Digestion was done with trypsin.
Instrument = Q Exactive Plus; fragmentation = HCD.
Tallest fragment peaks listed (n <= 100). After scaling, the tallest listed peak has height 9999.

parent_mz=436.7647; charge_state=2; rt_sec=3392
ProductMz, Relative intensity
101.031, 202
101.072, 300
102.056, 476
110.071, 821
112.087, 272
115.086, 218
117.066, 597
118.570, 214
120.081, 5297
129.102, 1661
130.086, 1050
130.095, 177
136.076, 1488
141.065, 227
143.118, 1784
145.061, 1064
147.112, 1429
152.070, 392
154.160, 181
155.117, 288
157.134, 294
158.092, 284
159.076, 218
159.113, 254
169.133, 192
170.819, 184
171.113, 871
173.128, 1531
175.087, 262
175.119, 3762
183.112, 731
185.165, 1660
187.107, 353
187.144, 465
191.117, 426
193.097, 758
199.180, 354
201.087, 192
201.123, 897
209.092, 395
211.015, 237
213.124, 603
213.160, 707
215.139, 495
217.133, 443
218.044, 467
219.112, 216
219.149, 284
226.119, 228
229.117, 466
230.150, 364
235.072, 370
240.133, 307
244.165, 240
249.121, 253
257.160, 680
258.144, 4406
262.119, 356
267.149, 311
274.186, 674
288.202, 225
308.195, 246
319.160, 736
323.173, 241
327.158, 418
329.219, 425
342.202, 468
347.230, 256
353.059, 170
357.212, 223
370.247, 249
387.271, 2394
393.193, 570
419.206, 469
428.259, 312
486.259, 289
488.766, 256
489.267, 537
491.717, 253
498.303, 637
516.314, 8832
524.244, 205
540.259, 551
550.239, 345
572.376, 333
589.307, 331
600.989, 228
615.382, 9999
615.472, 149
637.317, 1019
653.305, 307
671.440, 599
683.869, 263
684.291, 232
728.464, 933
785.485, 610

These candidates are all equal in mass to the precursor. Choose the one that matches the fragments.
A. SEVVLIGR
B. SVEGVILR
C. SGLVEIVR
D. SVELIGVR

Answer: C, SGLVEIVR. Matched b and y ion counts: 2 for A, 4 for B, 12 for C and 4 for D.

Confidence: 0.99
Fragment assignments:
615.382 y5
516.314 y4
258.144 b3
175.119 y1
387.271 y3
143.118 internal GL-28
185.165 internal LV-28
145.061 b2
728.464 y6
201.123 internal VE-28
171.113 internal GL
213.160 internal LV
257.160 y2-17
274.186 y2
498.303 y4-18
785.485 y7
117.066 a2
102.056 imm(E)
342.202 internal LVE
229.117 internal VE
329.219 a4
230.150 a3
240.133 b3-18
486.259 b5
158.092 y1-17
112.087 imm(R-17)
370.247 y3-17
308.195 y5(2+)
357.212 b4